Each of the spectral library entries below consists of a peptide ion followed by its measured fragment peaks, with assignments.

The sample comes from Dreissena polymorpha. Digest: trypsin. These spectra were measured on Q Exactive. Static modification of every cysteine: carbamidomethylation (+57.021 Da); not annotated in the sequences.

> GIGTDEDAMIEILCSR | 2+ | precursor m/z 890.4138
129.102=9;
131.081=4 <internal GT-CO>;
136.076=4;
141.066=10 <internal GT-H2O>;
143.118=55 <a2+>;
157.133=28;
159.076=13 <internal GT>;
159.091=8;
171.113=24 <b2+>;
175.119=15 <y1+>;
185.128=13;
187.071=4 <internal DA>;
228.134=17 <b3+>;
243.109=5;
245.077=10 <internal DE>;
256.093=18;
262.150=11 <y2+>;
294.181=10;
300.155=26;
304.965=7;
311.171=7 <b4-H2O+>;
360.104=10 <internal DED>;
371.191=9;
405.153=9 <y3-NH3+>;
422.180=34 <y3+>;
426.196=9 <b5-H2O+>;
500.161=10;
518.166=8;
535.265=55 <y4+>;
555.244=4 <b6-H2O+>;
648.349=48 <y5+>;
670.271=5 <b7-H2O+>;
679.886=14;
720.251=4;
741.300=9 <b8-H2O+>;
760.366=4 <y6-NH3+>;
777.393=100 <y6+>;
790.735=23;
791.063=29;
791.396=21;
798.385=9;
872.339=4 <b9-H2O+>;
873.430=4;
909.457=4;
928.001=8;
949.508=4;
985.005=15;
985.512=20;
995.497=5;
1021.518=89 <y8+>;
1050.524=12;
1092.552=74 <y9+>;
1107.209=5;
1185.601=41;
1186.581=33;
1207.580=67 <y10+>;
1263.620=4;
1318.617=8 <y11-H2O+>;
1319.637=4;
1336.619=38 <y11+>;
1358.776=7;
1451.651=49 <y12+>;
1552.685=5 <y13+>;
1609.734=26 <y14+>
Reliability: 99%